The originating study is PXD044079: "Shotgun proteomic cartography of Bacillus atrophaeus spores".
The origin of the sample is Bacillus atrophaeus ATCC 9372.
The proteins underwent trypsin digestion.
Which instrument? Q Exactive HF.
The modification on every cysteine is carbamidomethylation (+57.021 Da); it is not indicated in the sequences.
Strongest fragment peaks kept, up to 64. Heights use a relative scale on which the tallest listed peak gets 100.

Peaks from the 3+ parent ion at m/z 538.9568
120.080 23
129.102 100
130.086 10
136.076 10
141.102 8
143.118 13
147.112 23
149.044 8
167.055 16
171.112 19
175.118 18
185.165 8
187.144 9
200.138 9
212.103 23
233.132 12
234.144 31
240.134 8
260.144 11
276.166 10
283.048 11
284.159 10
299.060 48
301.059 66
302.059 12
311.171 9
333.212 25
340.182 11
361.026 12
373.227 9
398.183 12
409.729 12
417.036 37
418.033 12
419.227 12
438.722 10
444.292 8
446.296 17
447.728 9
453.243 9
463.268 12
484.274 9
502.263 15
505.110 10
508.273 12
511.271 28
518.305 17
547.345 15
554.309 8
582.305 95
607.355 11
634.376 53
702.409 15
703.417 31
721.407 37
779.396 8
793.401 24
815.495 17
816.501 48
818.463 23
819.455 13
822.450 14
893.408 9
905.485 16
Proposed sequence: M[Oxidation]IHLAPNTSSTIVSK
P(correct): 0.99
Alternative assignments: none close
Modifications: oxidation on M1 | Precursor mass error: +2.4 ppm | Explained intensity: 45% | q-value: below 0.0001 | Protein match: FeS cluster formation protein (BATR1942_14250, A0ABM5M0W1) | Position in protein: 331-345 | Order taken from the database: M1-H3
Fragment ions:
120.080 23 unknown
129.102 100 y1-H2O
130.086 10 y1-NH3
136.076 10 unknown
141.102 8 unknown
143.118 13 unknown
147.112 23 y1
149.044 8 unknown
167.055 16 unknown
171.112 19 unknown
175.118 18 unknown
185.165 8 unknown
187.144 9 unknown
200.138 9 unknown
212.103 23 unknown
233.132 12 a2
234.144 31 y2
240.134 8 unknown
260.144 11 unknown
276.166 10 unknown
283.048 11 unknown
284.159 10 unknown
299.060 48 unknown
301.059 66 unknown
302.059 12 unknown
311.171 9 unknown
333.212 25 y3
340.182 11 b6^2+
361.026 12 unknown
373.227 9 unknown
398.183 12 b3
409.729 12 unknown
417.036 37 unknown
418.033 12 unknown
419.227 12 unknown
438.722 10 b8-H2O^2+
444.292 8 unknown
446.296 17 y4
447.728 9 b8^2+
453.243 9 unknown
463.268 12 unknown
484.274 9 unknown
502.263 15 unknown
505.110 10 unknown
508.273 12 y10-H2O^2+
511.271 28 b4
518.305 17 b5-CH4SO
547.345 15 y5
554.309 8 a5
582.305 95 b5
607.355 11 unknown
634.376 53 y6
702.409 15 unknown
703.417 31 unknown
721.407 37 y7
779.396 8 unknown
793.401 24 b7
815.495 17 unknown
816.501 48 unknown
818.463 23 unknown
819.455 13 unknown
822.450 14 y8
893.408 9 unknown
905.485 16 unknown
Likely co-fragmented peptide: MKIGIIGASGK (2+, m/z 537.82): 260.144 b2, 373.227 b3, 419.227 y5, 702.409 y8, 815.495 y9